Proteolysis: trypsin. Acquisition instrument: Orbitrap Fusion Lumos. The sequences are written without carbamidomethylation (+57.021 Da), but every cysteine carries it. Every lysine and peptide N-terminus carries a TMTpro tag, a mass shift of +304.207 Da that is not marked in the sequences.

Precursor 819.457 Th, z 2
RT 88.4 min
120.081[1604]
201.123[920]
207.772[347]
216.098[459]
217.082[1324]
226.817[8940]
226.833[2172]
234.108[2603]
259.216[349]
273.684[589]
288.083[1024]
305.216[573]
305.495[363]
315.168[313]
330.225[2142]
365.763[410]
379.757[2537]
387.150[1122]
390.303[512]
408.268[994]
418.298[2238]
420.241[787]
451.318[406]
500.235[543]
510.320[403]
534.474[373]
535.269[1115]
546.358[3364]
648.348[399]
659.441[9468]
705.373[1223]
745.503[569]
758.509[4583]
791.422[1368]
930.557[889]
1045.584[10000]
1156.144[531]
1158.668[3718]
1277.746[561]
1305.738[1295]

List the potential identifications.
IQLVGDDLFVTN (prob. 99%)

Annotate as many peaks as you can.
120.081: immonium F
201.123: internal VT
216.098: y2-H2O
217.082: y2-NH3
234.108: y2
288.083: internal GDD
305.216: intact tag
315.168: y3-H2O
387.150: internal VGDD
390.303: a1
418.298: b1
546.358: b2
659.441: b3
758.509: b4
930.557: b6
1045.584: b7
1158.668: b8
1277.746: a9
1305.738: b9